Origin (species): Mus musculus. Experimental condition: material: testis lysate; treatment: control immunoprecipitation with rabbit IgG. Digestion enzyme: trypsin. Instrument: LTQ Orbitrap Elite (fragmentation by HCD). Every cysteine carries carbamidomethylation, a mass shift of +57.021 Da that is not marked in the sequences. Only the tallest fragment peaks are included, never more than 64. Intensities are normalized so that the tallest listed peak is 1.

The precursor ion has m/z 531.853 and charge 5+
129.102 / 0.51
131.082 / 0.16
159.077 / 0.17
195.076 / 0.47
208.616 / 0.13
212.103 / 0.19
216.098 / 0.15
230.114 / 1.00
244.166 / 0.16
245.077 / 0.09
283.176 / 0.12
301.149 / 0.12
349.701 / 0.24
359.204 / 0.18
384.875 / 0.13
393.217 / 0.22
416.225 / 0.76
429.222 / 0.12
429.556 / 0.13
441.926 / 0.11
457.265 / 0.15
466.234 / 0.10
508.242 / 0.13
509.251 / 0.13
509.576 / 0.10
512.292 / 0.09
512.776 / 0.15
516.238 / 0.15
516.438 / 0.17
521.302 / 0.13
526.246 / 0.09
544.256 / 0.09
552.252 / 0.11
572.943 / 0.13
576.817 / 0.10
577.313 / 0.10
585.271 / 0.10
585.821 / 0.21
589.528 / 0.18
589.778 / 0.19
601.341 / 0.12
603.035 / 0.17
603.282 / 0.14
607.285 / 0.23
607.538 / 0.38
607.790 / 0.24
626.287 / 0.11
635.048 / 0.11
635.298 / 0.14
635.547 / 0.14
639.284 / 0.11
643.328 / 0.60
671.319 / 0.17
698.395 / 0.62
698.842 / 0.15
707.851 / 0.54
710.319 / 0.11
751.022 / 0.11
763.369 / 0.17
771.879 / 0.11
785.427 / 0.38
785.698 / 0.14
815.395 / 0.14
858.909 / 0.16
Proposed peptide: TQASQQHSASSQEDEQKSPGKGPSR
P(correct): 0.99
Not ruled out: -
Mods: none; Calculated mass: 2654.2281 Da; Bond coverage: 15 of 24; Organism: Mus musculus; Measured neutral mass: 2654.229 Da
Assignments:
m/z 131.082: int(AS-CO)
m/z 159.077: int(AS)
m/z 208.616: y(4)^2
m/z 212.103: b(2)-H2O
m/z 216.098: int(SQ)
m/z 230.114: b(2)
m/z 245.077: int(ED)
m/z 283.176: int(PGK)
m/z 301.149: b(3)
m/z 349.701: y(7)^2
m/z 359.204: y(3)
m/z 393.217: y(8)^2
m/z 416.225: y(4)
m/z 429.222: y(12)^3
m/z 429.556: y(12)^3 13C
m/z 457.265: y(9)^2
m/z 512.292: y(10)-H2O^2
m/z 512.776: y(10)-NH3^2
m/z 516.238: b(5)
m/z 572.943: y(16)^3
m/z 601.341: y(6)
m/z 626.287: b(6)-H2O
m/z 643.328: y(12)^2
m/z 671.319: y(19)^3
m/z 698.395: y(7)
m/z 698.842: y(13)-H2O^2
m/z 707.851: y(13)^2
m/z 763.369: y(14)-NH3^2
m/z 771.879: y(14)^2
m/z 785.427: y(8)
m/z 785.698: y(22)^3
m/z 815.395: y(15)^2
m/z 858.909: y(16)^2